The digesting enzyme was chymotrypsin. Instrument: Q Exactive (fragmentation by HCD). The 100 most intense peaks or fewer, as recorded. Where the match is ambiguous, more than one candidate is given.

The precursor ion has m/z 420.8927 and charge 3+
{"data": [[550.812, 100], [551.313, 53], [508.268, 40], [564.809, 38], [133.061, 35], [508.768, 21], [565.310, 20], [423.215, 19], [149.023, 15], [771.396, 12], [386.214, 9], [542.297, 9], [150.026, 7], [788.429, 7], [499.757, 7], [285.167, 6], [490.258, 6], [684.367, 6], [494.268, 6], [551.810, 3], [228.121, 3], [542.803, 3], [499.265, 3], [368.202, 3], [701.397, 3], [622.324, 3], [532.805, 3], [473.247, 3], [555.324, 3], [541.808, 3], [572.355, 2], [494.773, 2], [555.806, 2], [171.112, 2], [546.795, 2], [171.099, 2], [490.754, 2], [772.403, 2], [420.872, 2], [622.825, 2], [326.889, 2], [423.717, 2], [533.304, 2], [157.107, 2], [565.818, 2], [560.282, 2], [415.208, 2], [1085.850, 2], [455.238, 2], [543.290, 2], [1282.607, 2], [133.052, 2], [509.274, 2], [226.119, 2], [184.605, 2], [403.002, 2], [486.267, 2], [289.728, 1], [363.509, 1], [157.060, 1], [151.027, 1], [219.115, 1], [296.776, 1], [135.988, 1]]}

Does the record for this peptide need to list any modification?
No, nothing to report.

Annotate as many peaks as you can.
133.061 [y1] | 572.355 [y5] | 701.397 [y6] | 788.429 [y7] | 285.167 [b2] | 386.214 [b3] | 473.247 [b4] | 560.282 [b5] | 423.215 [b7^2] | 508.268 [b9^2] | 564.809 [b10^2] | 555.324 [y5-17] | 684.367 [y6-17] | 771.396 [y7-17] | 368.202 [b3-18] | 184.605 [b3-18^2] | 455.238 [b4-18] | 228.121 [b4-18^2] | 499.265 [b9-18^2] | 499.757 [b9-17^2] | 555.806 [b10-18^2] | 171.112 [int LG] | 486.267 [int SERL] | 423.717 [b7^2 13C] | 508.768 [b9^2 13C] | 509.274 [b9^2 13C2] | 565.310 [b10^2 13C] | 772.403 [y7-17 13C]

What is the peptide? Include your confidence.
1. RQTSSERLGLN, 99%

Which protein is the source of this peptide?
ADAMTS-like protein 2 (Adamtsl2, Q7TSK7), residues 379 to 389.

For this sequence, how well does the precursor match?
theoretical_mz=420.8933; error=-1.5 ppm.

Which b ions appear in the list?
b2, b3, b4, b5, b7, b9 and b10.

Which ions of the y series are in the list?
y1, y5, y6 and y7.